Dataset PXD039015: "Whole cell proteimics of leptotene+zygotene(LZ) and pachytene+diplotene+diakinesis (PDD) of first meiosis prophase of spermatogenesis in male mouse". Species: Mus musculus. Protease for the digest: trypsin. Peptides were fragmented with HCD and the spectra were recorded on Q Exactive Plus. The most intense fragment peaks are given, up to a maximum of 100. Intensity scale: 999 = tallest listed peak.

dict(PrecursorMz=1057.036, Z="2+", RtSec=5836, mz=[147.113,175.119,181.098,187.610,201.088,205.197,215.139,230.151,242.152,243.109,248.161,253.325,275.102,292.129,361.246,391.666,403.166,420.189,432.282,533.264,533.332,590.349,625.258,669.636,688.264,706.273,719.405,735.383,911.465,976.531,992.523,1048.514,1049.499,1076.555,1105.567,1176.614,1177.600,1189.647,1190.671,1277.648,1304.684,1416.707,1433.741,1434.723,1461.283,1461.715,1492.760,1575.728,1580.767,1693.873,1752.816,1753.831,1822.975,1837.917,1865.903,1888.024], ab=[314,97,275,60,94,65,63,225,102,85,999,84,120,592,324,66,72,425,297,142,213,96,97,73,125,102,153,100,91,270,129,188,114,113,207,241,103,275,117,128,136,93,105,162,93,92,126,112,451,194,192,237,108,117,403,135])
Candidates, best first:
* YQQLFEDIRGQSDTAITK, 99%
Modifications: none | Explained intensity: 65% | Bonds covered: 13 of 17 | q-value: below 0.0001 | Order not fixed by the main ion series: Y1-Q2, R9-Q11, S12-D13
Fragment ions:
147.113 y1 +K
248.161 y2 +T
361.246 y3 +I
432.282 y4 +A
533.332 y5 +T
735.383 y7 +SD
1076.555 y10 +RGQ
1189.647 y11 +I
1304.684 y12 +D
1433.741 y13 +E
1580.767 y14 +F
1693.873 y15 +L
911.465 y16++ +Q
292.129 b2 +YQ
420.189 b3 +Q
533.264 b4 +L
1752.816 b15
1865.903 b16 +I
230.151 y2-H2O
1416.707 y13-NH3
275.102 b2-NH3
403.166 b3-NH3
1837.917 a16
1048.514 p-NH3++
215.139 int. IT
242.152 int. QL
1753.831 b15 13C